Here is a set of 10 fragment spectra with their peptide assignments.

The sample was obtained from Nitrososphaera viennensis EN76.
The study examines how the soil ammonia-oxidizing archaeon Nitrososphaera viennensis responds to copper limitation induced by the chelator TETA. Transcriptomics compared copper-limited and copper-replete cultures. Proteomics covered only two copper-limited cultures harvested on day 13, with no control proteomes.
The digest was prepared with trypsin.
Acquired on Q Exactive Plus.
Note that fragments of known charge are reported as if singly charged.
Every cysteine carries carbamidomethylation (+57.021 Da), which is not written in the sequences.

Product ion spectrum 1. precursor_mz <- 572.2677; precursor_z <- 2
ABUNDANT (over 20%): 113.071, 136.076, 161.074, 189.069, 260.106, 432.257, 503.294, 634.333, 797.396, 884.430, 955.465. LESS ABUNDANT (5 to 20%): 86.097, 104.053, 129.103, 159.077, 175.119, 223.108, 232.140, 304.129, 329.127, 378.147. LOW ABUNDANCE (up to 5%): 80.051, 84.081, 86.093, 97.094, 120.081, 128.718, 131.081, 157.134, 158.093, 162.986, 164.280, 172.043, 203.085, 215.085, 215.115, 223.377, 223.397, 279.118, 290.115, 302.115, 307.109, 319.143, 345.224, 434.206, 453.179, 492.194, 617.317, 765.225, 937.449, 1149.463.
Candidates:
  GMASYMASLGR (very strong, 99%)
Modified residues: none | Error: -0.4 ppm | Explained intensity: 80% | Bonds covered: 9 of 10 | Protein match: Inosine-5'-monophosphate dehydrogenase (guaB, A0A060HU17) | Taxon: Nitrososphaera viennensis
Peak labels:
mz,ion
86.097,Imm-L/I
104.053,Imm-M
131.081,AS-CO internal
136.076,Imm-Y
158.093,y1-NH3
159.077,AS internal
161.074,a2
175.119,y1
189.069,b2
203.085,MA internal
215.115,y2-NH3
232.140,y2
260.106,b3
290.115,MAS internal
329.127,b4-H2O
345.224,y3
432.257,y4
434.206,y8-NH3++
453.179,MASY internal
492.194,b5-H2O
503.294,y5
634.333,y6
797.396,y7
884.430,y8
937.449,y9-H2O
955.465,y9

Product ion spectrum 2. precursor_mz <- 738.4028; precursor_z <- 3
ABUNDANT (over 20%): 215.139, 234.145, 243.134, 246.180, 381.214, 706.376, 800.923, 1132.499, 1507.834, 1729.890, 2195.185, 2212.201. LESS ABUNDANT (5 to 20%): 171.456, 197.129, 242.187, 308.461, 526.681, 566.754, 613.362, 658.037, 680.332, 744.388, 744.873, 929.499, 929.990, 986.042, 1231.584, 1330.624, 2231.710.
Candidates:
  EIIKELKPGRGGGGDPVEFSK (strong, 90%)
Modified residues: none | Error: +0.6 ppm | Explained intensity: 63% | Bonds covered: 9 of 20 | Protein match: Isopentenyl phosphate kinase (NVIE_008070, A0A060HED0) | Taxon: Nitrososphaera viennensis
Peak labels:
mz,ion
197.129,PV internal
215.139,a2
234.145,y2
242.187,IK internal
243.134,b2
381.214,y3
613.362,b5
680.332,y14++
706.376,y6
744.388,y15++
800.923,y16++
929.499,y18++
986.042,y19++
1507.834,b15
1729.890,y17

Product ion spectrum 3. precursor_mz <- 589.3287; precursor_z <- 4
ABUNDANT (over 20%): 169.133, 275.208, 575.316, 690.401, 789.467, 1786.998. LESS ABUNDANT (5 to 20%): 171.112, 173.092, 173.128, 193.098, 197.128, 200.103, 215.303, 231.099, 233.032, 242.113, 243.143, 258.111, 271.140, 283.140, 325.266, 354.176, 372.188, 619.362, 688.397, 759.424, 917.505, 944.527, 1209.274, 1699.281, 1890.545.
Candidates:
  AAGATPVTGLEQTLKVEIGAGDKK (strong, 90%)
Modified residues: none | Error: +0.2 ppm | Explained intensity: 40% | Bonds covered: 7 of 23 | Protein match: Uncharacterized protein (NVIE_1457, A0A060HQ44) | Taxon: Nitrososphaera viennensis
Peak labels:
mz,ion
200.103,b3
243.143,a4
271.140,b4
275.208,y2
354.176,b5-H2O
372.188,b5
575.316,y6
688.397,y7
1786.998,y17

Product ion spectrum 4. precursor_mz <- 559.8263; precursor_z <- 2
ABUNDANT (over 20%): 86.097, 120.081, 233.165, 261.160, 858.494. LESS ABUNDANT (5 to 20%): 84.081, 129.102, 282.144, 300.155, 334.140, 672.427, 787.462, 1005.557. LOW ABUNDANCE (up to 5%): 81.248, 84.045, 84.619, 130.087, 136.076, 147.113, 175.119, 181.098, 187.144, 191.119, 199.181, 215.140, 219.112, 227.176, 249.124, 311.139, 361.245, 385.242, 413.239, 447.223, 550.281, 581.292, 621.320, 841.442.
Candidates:
  LFADLPTTIK (very strong, 99%)
Modified residues: none | Error: -0.2 ppm | Explained intensity: 93% | Bonds covered: 6 of 9 | Protein match: Uncharacterized protein (NVIE_000520, A0A060HFS8) | Taxon: Nitrososphaera viennensis
Peak labels:
mz,ion
84.081,Imm-K-NH3
86.097,Imm-L/I
120.081,Imm-F
129.102,y1-H2O
130.087,y1-NH3
147.113,y1
187.144,TI-CO internal
191.119,FA-CO internal
215.140,TI internal
219.112,FA internal
233.165,a2
261.160,b2
300.155,ADL internal
334.140,FAD internal
361.245,y3
413.239,LPTT internal
447.223,b4
672.427,y6
787.462,y7
841.442,b8-H2O
858.494,y8
1005.557,y9

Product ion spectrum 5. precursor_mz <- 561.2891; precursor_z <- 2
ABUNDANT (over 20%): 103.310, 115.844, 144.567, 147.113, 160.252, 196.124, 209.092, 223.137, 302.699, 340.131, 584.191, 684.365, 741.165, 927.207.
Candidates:
  [-17.0265]-QPMFEVFIK (strong, 90%)
Modified residues: cyclisation to pyroglutamate on the N-terminus | Error: +0.8 ppm | Explained intensity: 26% | Bonds covered: 3 of 8 | Protein match: Uncharacterized protein (NVIE_005330, A0A060HDC1) | Taxon: Nitrososphaera viennensis
Peak labels:
mz,ion
147.113,y1
209.092,b2
340.131,b3

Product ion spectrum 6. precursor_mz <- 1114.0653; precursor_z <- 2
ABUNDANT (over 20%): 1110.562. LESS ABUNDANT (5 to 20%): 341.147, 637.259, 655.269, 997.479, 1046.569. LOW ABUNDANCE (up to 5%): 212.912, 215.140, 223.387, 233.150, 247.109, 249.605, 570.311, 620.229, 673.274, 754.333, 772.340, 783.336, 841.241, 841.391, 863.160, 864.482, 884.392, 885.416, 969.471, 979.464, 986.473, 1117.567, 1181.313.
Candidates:
  M[+15.9949]VAQAEHTLIPNESGSTVITI (strong, 90%)
Modified residues: oxidation on M1 | Error: -1.9 ppm | Explained intensity: 70% | Bonds covered: 7 of 20 | Protein match: Methionine aminopeptidase (map, A0A060HI78) | Taxon: Nitrososphaera viennensis
Peak labels:
mz,ion
215.140,y2-H2O
233.150,y2
247.109,b2
341.147,PNE internal
783.336,b7
841.391,b16++
884.392,b8
979.464,b9-H2O
997.479,b9
1110.562,b10
1117.567,y11

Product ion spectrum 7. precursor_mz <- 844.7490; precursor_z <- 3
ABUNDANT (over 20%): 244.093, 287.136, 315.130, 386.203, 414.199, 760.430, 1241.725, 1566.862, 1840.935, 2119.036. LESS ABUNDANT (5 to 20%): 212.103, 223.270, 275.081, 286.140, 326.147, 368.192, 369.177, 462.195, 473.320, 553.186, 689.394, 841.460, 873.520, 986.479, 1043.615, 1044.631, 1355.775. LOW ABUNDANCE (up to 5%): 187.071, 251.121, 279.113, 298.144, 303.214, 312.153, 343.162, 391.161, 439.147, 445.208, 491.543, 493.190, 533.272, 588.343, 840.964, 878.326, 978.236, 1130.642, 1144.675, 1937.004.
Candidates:
  GADAVFMCNPNNPTGLLATDAVRK (very strong, 99%)
Modified residues: only the fixed ones | Error: -0.4 ppm | Explained intensity: 89% | Bonds covered: 17 of 23 | Protein match: Aminotransferase (NVIE_024330, A0A060HMI5) | Taxon: Nitrososphaera viennensis
Peak labels:
mz,ion
187.071,AD internal
212.103,NP internal
244.093,b3
275.081,CN internal
286.140,DAV internal
287.136,a4
303.214,y2
315.130,b4
326.147,NPN internal
386.203,a5
414.199,b5
439.147,FMC internal
473.320,y4
588.343,y5
689.394,y6
760.430,y7
840.964,y16++
841.460,y16++ iso1
873.520,y8
986.479,y18++
1043.615,y10
1144.675,y11
1241.725,y12
1355.775,y13
1566.862,y15
1840.935,y17
2119.036,y19

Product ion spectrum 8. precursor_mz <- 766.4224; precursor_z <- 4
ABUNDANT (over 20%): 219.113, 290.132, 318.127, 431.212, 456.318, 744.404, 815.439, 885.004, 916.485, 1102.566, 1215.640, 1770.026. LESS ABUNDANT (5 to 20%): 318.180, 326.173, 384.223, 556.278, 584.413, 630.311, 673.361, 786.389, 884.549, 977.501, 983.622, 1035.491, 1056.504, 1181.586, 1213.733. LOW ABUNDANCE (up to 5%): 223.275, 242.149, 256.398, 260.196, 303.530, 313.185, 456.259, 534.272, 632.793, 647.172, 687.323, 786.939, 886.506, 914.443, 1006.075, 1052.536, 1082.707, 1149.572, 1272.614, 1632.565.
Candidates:
  AFVSFGDKTVELPVEMVMVVGKDKPVIK (strong, 90%)
Modified residues: none | Error: +0.3 ppm | Explained intensity: 35% | Bonds covered: 13 of 27 | Protein match: Small ribosomal subunit protein eS4 (rps4e, A0A060HNA0) | Taxon: Nitrososphaera viennensis
Peak labels:
mz,ion
219.113,b2
260.196,y2
318.180,b3
326.173,PVE internal
456.318,y4
534.272,b5-H2O
556.278,PVEMV internal
584.413,y5
687.323,PVEMVM internal
786.939,y14++
884.549,y8
885.004,y16++
916.485,b17-H2O++
983.622,y9
1006.075,y18++
1052.536,b10
1082.707,y10
1181.586,b11
1213.733,y11

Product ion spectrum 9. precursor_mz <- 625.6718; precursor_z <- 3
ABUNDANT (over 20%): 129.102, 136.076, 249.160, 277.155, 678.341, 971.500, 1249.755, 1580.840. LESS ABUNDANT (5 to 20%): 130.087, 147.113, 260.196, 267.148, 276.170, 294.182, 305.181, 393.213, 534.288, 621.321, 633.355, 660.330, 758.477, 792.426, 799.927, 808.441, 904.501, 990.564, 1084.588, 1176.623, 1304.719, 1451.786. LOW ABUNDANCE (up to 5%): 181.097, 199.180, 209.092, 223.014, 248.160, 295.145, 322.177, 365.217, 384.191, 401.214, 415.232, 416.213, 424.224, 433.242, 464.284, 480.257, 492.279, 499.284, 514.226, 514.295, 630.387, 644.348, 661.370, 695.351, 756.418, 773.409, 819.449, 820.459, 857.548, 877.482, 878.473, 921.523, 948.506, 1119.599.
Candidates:
  YLFFKGTNLLGSTQGTK (very strong, 99%)
Modified residues: none | Error: -0.1 ppm | Explained intensity: 80% | Bonds covered: 14 of 16 | Protein match: Putative NAD-dependent alcohol dehydrogenase (adh4, A0A060HUC6) | Taxon: Nitrososphaera viennensis
Peak labels:
mz,ion
129.102,y1-H2O
130.087,y1-NH3
136.076,Imm-Y
147.113,y1
248.160,y2
249.160,a2
267.148,FF-CO internal
276.170,FK internal
277.155,b2
295.145,FF internal
305.181,y3
401.214,KGTN internal
415.232,y4-H2O
416.213,y4-NH3
424.224,b3
433.242,y4
534.288,y5
621.321,y6
644.348,y13-NH3++
660.330,y7-H2O
678.341,y7
773.409,y8-H2O
799.927,y15++
904.501,y9
971.500,b8
1084.588,b9
1119.599,y11
1176.623,y12
1304.719,y13
1451.786,y14
1580.840,y15-H2O

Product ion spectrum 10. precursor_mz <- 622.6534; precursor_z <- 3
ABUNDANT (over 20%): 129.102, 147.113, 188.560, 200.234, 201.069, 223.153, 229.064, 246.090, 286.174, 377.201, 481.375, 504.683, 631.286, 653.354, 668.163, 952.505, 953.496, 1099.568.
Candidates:
  MNTALVHFALDYLTEK (strong, 90%)
Modified residues: none | Error: -0.5 ppm | Explained intensity: 60% | Bonds covered: 6 of 15 | Protein match: Serine--tRNA ligase (serS, A0A060HD38) | Taxon: Nitrososphaera viennensis
Peak labels:
mz,ion
129.102,y1-H2O
147.113,y1
229.064,b2-NH3
246.090,b2
377.201,y3
653.354,y5
952.505,y8
1099.568,y9